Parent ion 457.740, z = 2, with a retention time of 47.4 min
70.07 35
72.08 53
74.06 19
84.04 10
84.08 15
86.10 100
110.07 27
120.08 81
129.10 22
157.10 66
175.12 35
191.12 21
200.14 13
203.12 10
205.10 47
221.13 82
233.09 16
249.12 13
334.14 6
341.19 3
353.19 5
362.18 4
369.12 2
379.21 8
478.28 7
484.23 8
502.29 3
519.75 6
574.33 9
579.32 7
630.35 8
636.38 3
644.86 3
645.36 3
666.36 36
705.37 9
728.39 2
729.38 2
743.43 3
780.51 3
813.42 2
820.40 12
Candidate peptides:
* TFSTVFGR (confidence 0.99)
Mods: none
Chemical formula: C42H63N11O12
Matched intensity: 42%
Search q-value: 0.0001
Protein's organism: Mus musculus
Measured neutral mass: 913.465 Da
What each peak is: y1 (175.12); y3 (379.21); y4 (478.28); y5 (579.32); y6 (666.36); y7 (813.42); b2 (249.12); y3-NH3 (362.18); a1 (74.06); a2 (221.13); imm(V) (72.08); imm(F) (120.08)

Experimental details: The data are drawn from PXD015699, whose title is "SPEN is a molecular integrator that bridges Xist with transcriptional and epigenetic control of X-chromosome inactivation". Organism: Mus musculus. Conditions of this sample: material: nuclear extract; extract: GFP-trap immunoprecipitate. Proteolytic enzyme: trypsin. Instrument used: Q Exactive HF-X. Fragmentation used: HCD.